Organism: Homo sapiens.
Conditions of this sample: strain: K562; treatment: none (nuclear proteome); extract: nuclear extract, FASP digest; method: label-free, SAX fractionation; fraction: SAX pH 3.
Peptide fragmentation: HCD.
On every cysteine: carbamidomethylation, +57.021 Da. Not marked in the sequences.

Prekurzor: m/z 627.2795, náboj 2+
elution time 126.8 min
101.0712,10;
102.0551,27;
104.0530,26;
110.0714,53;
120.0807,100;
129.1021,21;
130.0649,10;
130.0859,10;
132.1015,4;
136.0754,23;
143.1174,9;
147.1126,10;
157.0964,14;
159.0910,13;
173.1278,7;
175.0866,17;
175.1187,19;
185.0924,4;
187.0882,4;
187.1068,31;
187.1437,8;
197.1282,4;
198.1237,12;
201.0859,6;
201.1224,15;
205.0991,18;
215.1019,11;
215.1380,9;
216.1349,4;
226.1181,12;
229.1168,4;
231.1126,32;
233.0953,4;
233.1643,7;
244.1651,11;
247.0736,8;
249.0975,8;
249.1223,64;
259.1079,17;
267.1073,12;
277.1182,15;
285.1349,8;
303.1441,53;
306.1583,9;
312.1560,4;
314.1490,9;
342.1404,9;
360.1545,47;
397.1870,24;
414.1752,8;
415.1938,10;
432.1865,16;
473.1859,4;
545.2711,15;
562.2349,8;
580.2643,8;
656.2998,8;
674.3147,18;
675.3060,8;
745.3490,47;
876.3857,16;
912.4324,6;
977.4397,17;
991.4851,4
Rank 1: EFTMAEIEHF
P(correct): 99%
Other contenders: n/a
Modified residues: none | Molecular formula: C57H80N12O18S | Calculated monoisotopic mass: 1252.5434 Da | Precursor mass error: +0.8 ppm | Precursor neutral mass: 1252.544 Da | Stretches of unproven order: E1-F2, H9-F10
Peak assignments:
102.0551 → a1+
104.0530 → immonium M
110.0714 → immonium H
120.0807 → immonium F
201.0859 → internal AE
205.0991 → internal TM-CO
233.0953 → internal TM
249.0975 → internal EH-H2O
249.1223 → a2+
259.1079 → b2-H2O+
267.1073 → internal EH
277.1182 → b2+
285.1349 → y2-H2O+
303.1441 → y2+
360.1545 → b3-H2O+
414.1752 → y3-H2O+
432.1865 → y3+
545.2711 → y4+
562.2349 → b5-H2O+
656.2998 → y5-H2O+
674.3147 → y5+
745.3490 → y6+
876.3857 → y7+
977.4397 → y8+